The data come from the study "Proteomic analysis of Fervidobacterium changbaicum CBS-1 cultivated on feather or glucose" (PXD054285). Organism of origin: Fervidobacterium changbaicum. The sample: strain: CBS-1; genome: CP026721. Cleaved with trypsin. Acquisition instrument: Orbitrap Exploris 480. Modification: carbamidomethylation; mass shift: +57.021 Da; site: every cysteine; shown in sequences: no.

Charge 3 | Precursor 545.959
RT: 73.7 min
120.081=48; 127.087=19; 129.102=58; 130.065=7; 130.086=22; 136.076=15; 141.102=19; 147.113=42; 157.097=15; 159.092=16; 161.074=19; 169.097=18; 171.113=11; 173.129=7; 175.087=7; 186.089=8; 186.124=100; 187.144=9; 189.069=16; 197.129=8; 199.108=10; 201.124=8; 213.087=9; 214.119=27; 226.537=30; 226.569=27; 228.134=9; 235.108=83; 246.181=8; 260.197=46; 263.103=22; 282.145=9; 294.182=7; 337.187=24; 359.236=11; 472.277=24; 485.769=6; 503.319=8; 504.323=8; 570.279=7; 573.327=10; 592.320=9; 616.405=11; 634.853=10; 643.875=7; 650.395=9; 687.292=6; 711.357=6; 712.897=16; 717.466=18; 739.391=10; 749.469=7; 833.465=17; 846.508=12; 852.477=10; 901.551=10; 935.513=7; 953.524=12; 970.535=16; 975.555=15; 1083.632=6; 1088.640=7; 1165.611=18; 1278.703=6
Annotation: immonium F (120.081), y1-18 (129.102), y1-17 (130.086), y1 (147.113), a2 (235.108), y2 (246.181), b2 (263.103), y6(2+) (359.236), PTLEE internal (570.279), y11(2+) (643.875), y6 (717.466), y7 (846.508), y8 (975.555), y9 (1088.640)
Putative peptide: DFSPTLEEPFVKVK, 0.99
Mods: none; Formula: C77H118N16O23; Calculated monoisotopic mass: 1634.8556 Da; Explained intensity: 33%; Bonds covered: 8 of 13; Source protein: Neelaredoxin (CBS1_00150, A0ABX5QUM1); Residues: 74-87; Protein's organism: Fervidobacterium changbaicum; Observed mass: 1634.855 Da; Specificity: one end was not made by the enzyme; Stretches of unproven order: D1-F2, P4-T5, P9-K12